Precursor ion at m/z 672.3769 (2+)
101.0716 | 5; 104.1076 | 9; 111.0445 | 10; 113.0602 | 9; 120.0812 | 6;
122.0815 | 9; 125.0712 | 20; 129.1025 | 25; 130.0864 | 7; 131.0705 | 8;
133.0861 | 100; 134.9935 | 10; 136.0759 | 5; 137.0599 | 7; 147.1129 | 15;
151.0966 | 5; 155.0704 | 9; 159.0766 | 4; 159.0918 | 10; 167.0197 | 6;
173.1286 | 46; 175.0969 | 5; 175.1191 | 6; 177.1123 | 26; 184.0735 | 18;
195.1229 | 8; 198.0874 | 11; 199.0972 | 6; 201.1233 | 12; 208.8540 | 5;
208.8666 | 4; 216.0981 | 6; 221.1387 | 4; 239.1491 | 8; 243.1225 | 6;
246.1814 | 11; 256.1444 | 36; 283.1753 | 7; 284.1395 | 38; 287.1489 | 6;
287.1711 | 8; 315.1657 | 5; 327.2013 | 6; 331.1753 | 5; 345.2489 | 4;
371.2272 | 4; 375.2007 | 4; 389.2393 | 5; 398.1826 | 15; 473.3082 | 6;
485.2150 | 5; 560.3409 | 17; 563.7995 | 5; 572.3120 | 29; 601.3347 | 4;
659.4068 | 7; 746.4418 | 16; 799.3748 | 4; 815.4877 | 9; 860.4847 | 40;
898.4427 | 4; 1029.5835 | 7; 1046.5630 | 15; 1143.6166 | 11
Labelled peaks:
ion	m/z
y1 +K	147.1129
y3 +LE	389.2393
y7	815.4877
y9 +DV	1029.5835
b2 +AS	159.0766
b3 +G	216.0981
b4 +V	315.1657
y1-18	129.1025
y1-17	130.0864
y3-18	371.2272
b3-18	198.0874
a4	287.1711
Match: ASGVDVAELLLEK
Posterior probability: 90%
Elemental formula: C59H102N14O21 | Calculated monoisotopic mass: 1342.7344 Da | Matched intensity: 13% | Backbone bonds with an ion: 6 of 12 | Order taken from the database: A1-S2, D5-V6, A7-L10, L11-E12

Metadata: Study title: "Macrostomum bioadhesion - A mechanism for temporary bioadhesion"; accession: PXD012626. organism=Macrostomum lignano. Sample conditions: strain: DV1. Proteins were digested with trypsin. Recorded with HCD fragmentation (instrument: Q Exactive).